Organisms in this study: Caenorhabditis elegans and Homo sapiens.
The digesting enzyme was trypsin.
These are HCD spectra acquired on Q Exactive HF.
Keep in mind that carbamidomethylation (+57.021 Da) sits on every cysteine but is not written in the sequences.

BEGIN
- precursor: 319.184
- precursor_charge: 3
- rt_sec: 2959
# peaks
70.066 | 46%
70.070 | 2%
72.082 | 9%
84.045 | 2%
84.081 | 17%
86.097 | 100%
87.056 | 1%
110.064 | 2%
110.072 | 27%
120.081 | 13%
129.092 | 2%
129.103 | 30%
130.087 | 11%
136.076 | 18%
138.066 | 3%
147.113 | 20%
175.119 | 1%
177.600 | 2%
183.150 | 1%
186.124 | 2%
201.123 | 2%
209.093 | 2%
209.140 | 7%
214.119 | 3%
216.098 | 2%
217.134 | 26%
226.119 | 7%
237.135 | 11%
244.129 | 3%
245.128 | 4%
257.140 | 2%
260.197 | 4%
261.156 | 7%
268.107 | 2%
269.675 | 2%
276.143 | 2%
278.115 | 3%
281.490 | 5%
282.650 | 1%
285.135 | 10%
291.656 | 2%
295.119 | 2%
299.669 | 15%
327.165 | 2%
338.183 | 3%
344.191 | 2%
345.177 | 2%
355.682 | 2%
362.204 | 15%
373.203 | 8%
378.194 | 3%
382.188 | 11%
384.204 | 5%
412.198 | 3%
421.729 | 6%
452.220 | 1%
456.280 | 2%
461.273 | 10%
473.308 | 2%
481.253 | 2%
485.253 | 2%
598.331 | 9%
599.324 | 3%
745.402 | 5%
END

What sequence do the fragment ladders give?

The precursor at m/z 319.184, charge 3+, has a neutral mass of 954.530 Da.

From the C-terminus, the y series, with water plus one proton (19.018) as its origin:
y1 147.113: +128.095 = K
y2 261.156: +114.043 = N
y3 362.204: +101.048 = T
y4 461.273: +99.069 = V
y5 598.331: +137.058 = H
y6 745.402: +147.071 = F
Between the last y ion and the whole peptide (MH+): 210.14 = possibly L/I + P

From these steps alone: (210.14 Da)FHVTNK.

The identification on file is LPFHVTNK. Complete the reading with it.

LP accounts for the 210.14 gap (calc. 210.137).
The peptide's calculated mass is 954.529 Da.

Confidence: confident, 99%
Assignments: 70.066 P immonium, 72.082 V immonium, 84.081 K-NH3 immonium, 86.097 L/I immonium, 87.056 N immonium, 110.072 H immonium, 120.081 F immonium, 129.103 y1-H2O, 130.087 y1-NH3, 147.113 y1, 183.150 a2, 201.123 internal VT, 209.140 internal HV-CO, 216.098 internal TN, 217.134 internal PF-CO, 237.135 internal HV, 244.129 y2-NH3, 245.128 internal PF, 257.140 internal FH-CO, 261.156 y2, 281.490 y7+++, 285.135 internal FH, 299.669 y5++, 338.183 internal HVT, 344.191 y3-H2O, 345.177 y3-NH3, 362.204 y3, 373.203 y6++, 382.188 internal PFH, 384.204 internal FHV, 421.729 y7++, 461.273 y4, 481.253 internal PFHV, 485.253 internal FHVT, 598.331 y5, 745.402 y6